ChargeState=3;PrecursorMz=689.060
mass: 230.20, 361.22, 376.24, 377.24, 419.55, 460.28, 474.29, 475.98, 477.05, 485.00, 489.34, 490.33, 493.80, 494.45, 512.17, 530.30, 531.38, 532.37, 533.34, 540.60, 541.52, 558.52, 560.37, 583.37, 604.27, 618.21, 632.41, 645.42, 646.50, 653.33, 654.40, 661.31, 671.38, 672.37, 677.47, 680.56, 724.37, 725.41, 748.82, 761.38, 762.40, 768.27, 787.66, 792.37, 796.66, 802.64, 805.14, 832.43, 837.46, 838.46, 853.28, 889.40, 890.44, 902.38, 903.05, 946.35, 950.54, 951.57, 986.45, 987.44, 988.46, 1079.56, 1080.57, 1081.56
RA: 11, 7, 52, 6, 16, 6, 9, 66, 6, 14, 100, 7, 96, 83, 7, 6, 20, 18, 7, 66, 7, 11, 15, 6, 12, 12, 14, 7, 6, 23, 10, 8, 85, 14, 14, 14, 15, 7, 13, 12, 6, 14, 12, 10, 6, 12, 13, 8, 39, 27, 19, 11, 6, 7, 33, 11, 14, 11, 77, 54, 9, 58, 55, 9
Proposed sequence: (+229.16)-LSFFLLEPGAETGLVSR [very high]
Chemical formula: C93[13C]4H154N21[15N]O27 | Explained intensity: 48% | Backbone bonds with an ion: 12 of 16 | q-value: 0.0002 | Protein match: Protocadherin gamma-C3 (Pcdhgc3, Q91XX1) | Protein positions: 492-508 | Neutral mass: 2064.158 Da
Fragment ions:
y3	361.22
y4	474.29
b6++	475.98
y10++	493.80
y5	531.38
y11++	558.52
y6	632.41
b10++	653.33
y13++	671.38
b4	724.37
b4 13C	725.41
y7	761.38
y7 13C	762.40
b13++	796.66
y8	832.43
b5	837.46
b5 13C	838.46
y9	889.40
y9 13C	890.44
b15++	902.38
b6	950.54
y10	986.45
y10 13C	987.44
b7	1079.56

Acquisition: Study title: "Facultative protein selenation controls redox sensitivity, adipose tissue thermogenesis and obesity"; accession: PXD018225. Sample source (organism): Mus musculus. Proteins were digested with trypsin. For these measurements the instrument was LTQ Orbitrap Velos and fragmentation was done by CID. Expect fragment mass errors of up to 0.5 m/z.